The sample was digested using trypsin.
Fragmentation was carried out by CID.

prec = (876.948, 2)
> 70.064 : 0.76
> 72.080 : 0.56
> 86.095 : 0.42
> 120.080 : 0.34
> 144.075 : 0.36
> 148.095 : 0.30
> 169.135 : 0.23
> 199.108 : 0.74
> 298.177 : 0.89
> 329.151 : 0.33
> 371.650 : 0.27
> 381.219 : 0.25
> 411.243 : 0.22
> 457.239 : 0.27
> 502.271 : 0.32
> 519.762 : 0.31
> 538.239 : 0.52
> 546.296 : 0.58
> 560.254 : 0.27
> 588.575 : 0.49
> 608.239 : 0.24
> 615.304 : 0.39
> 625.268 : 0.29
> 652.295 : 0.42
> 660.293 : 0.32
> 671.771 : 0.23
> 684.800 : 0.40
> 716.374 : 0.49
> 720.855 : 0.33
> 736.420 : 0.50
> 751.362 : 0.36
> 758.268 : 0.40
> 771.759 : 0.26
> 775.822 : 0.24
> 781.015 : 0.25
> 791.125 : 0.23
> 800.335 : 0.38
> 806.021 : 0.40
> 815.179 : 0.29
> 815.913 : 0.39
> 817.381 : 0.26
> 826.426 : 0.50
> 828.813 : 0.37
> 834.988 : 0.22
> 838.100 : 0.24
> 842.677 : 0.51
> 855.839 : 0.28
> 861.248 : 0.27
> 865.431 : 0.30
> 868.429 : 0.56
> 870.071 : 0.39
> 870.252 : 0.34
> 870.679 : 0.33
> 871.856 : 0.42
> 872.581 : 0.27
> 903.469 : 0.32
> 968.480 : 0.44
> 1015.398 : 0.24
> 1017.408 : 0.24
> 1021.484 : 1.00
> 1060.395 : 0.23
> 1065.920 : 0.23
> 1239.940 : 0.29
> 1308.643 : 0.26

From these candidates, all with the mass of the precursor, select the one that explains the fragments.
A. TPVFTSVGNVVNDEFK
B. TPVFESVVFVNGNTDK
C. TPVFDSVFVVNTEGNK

Answer: A
Matching b and y ions: 9 for A, 4 for B and 4 for C.

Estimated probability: 0.99
Interpreted peaks:
652.295,y5+
751.362,y6+
1021.484,y9+
1308.643,y12+
826.426,y15++
199.108,b2+
298.177,b3+
546.296,b5+
903.469,b9+
615.304,b6-H2O+
868.429,parent-NH3++
70.064,imm. P
72.080,imm. V
120.080,imm. F